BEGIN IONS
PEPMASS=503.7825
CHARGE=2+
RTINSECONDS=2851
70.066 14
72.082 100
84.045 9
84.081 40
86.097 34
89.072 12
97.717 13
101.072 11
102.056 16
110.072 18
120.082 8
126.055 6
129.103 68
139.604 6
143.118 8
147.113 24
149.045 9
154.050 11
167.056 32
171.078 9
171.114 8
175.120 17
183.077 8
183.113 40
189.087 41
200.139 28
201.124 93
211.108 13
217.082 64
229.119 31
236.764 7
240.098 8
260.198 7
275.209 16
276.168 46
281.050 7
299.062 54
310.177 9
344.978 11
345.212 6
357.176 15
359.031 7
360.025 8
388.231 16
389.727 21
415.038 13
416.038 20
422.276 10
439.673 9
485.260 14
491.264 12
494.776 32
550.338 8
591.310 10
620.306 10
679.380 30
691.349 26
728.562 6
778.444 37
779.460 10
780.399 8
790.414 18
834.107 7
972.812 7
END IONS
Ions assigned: {"72.082": "immonium V", "84.045": "immonium E-H2O", "84.081": "immonium K-NH3", "101.072": "immonium Q", "102.056": "a(1)+", "120.082": "immonium F", "129.103": "y(1)-H2O+", "147.113": "y(1)+", "201.124": "a(2)+", "211.108": "b(2)-H2O+", "229.119": "b(2)+", "275.209": "y(2)+", "310.177": "b(3)-H2O+", "357.176": "internal-VEQ", "389.727": "y(6)++", "422.276": "y(3)+", "494.776": "precursor-H2O++", "550.338": "y(4)+", "679.380": "y(5)+", "778.444": "y(6)+"}
Rank 1: EVVEQFKK, probability 0.99
Mods: none
Chemical formula: C46H75N11O14
Theoretical neutral mass: 1005.5495 Da
Matched intensity: 45%
Bonds covered: 6 of 7
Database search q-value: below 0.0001
Neutral mass: 1005.550 Da
Stretches of unproven order: E1-V2

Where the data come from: The origin of the sample is Staphylococcus aureus. The sample: material: cytoplasmic proteins; method: label-free nanoLC-MS/MS. The digesting enzyme was trypsin.